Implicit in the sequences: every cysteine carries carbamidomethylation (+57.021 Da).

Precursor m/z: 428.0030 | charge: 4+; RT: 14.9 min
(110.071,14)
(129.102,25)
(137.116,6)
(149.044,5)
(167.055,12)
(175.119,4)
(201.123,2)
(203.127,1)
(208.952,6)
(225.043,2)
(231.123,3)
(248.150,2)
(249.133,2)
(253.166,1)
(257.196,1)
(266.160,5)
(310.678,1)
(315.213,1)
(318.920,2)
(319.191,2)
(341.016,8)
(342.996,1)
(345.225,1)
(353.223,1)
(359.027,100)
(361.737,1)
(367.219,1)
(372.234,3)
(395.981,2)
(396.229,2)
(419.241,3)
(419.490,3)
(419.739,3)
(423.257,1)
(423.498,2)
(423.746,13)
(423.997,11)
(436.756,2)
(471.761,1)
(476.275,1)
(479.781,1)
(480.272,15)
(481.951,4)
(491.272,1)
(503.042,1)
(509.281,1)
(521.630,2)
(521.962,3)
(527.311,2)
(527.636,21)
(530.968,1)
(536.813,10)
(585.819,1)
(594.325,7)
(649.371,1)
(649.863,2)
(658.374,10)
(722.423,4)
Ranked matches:
- KHKKDISENKRAVR	99%
Mods: none
Observed mass: 1707.983 Da
Residues the ladder does not order: K10-R11, A12-V13
Peaks accounted for: y13+++ at 527.64; y8++ at 480.27; immonium H at 110.07; precursor-NH3++++ at 423.75; precursor-NH3++++ 13C at 424.00; y9++ at 536.81; y11++ at 658.37; y10++ at 594.33; b2 at 266.16; y1 at 175.12; y12+++ at 481.95; y12++ at 722.42; y6++ at 372.23; precursor-H2O++++ at 423.50; b2-NH3 at 249.13; b2-H2O at 248.15; y13++++ at 395.98; y11-NH3++ at 649.86; y7++ at 436.76; b5++ at 319.19; y13++++ 13C at 396.23; y5++ at 315.21; y10-NH3++ at 585.82; b4-NH3++ at 253.17; b5-NH3++ at 310.68; y8-NH3++ at 471.76; y11-H2O++ at 649.37; int. HKKD at 509.28; b6-NH3++ at 367.22; y3 at 345.23

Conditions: The sample was prepared from Homo sapiens. Recorded for this sample: material: cell lysate; method: SILAC, Q Exactive; silac pair: MCF-10A vs MCF-7. The protease here was trypsin. The fragments were produced by HCD.